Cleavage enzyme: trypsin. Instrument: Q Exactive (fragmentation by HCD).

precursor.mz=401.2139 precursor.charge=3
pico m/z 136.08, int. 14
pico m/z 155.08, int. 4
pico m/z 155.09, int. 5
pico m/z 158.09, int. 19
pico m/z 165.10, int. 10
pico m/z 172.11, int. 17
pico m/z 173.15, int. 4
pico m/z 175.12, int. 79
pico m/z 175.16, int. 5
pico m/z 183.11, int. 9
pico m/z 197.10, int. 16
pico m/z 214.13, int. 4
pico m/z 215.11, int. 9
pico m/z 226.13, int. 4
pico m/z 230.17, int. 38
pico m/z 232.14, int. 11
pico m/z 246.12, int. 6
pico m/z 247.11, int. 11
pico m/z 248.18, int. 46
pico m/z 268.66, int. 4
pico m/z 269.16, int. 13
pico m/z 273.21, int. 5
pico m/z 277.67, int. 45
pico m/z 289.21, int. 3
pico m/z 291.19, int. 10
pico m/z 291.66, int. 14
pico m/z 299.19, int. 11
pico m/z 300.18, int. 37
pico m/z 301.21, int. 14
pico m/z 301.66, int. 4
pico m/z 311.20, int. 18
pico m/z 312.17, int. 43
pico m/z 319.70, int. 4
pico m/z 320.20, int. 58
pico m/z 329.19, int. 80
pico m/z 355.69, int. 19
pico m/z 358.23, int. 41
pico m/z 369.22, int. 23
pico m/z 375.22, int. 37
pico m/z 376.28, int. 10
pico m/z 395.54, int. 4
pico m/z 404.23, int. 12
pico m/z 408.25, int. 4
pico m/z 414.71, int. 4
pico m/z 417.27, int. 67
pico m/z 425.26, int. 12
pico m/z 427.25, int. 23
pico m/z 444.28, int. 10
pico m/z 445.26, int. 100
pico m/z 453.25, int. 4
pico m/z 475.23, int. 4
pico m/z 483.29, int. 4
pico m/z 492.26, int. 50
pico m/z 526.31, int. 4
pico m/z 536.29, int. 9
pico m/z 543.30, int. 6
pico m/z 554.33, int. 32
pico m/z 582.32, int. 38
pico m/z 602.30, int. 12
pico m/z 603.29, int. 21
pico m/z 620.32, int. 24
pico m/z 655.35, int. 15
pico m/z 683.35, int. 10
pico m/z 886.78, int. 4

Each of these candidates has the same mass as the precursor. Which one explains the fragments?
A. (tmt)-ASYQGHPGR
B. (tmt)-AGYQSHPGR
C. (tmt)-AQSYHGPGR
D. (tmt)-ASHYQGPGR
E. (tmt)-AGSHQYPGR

E, sequence (tmt)-AGSHQYPGR.

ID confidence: 99%
Ion assignments:
  136.08 immonium Y
  155.08 internal PG
  158.09 y1-NH3
  165.10 y3^2
  175.12 y1
  214.13 y2-H2O
  215.11 y2-NH3
  230.17 tag ion
  232.14 y2
  273.21 a1
  291.66 b4^2
  301.21 b1
  312.17 y3-NH3
  329.19 y3
  355.69 b5^2
  358.23 b2
  395.54 p-NH3^3
  417.27 a3
  427.25 b3-H2O
  445.26 b3
  475.23 y4-NH3
  492.26 y4
  554.33 a4
  582.32 b4
  603.29 y5-NH3
  620.32 y5